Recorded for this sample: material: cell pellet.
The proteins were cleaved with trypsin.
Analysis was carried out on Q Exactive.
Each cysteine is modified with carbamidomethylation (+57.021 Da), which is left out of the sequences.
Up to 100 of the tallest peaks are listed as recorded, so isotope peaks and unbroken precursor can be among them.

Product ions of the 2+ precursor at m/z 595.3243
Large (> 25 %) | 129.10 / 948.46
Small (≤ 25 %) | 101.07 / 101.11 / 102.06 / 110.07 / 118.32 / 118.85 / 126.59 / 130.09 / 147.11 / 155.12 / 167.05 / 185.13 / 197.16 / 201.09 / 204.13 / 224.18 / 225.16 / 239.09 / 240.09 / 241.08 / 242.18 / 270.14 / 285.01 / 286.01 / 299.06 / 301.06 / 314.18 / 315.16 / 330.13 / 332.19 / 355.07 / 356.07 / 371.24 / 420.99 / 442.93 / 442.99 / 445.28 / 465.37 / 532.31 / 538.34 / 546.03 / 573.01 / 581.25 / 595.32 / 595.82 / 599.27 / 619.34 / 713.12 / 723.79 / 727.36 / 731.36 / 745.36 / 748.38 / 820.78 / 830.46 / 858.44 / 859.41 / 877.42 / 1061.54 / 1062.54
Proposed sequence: KLAEESSIQGK (prob. 0.80); else KLAEESSLQGK (prob. 0.15)
The I/L forms fit the peaks equally well.
Fragment assignments for the leading candidate: 101.07 (Q immonium), 101.11 (a1), 102.06 (E immonium), 129.10 (y1-H2O), 130.09 (y1-NH3), 147.11 (y1), 185.13 (internal-LA), 201.09 (internal-AE), 204.13 (y2), 224.18 (b2-H2O), 225.16 (b2-NH3), 242.18 (b2), 314.18 (y3-H2O), 315.16 (y3-NH3), 330.13 (internal-AEE), 332.19 (y3), 445.28 (y4), 532.31 (y5), 595.32 (precursor^2), 619.34 (y6), 727.36 (b7-H2O), 731.36 (y7-NH3), 745.36 (b7), 748.38 (y7), 830.46 (a8), 858.44 (b8), 859.41 (y8-H2O), 877.42 (y8), 948.46 (y9), 1061.54 (y10), 1062.54 (y10+i)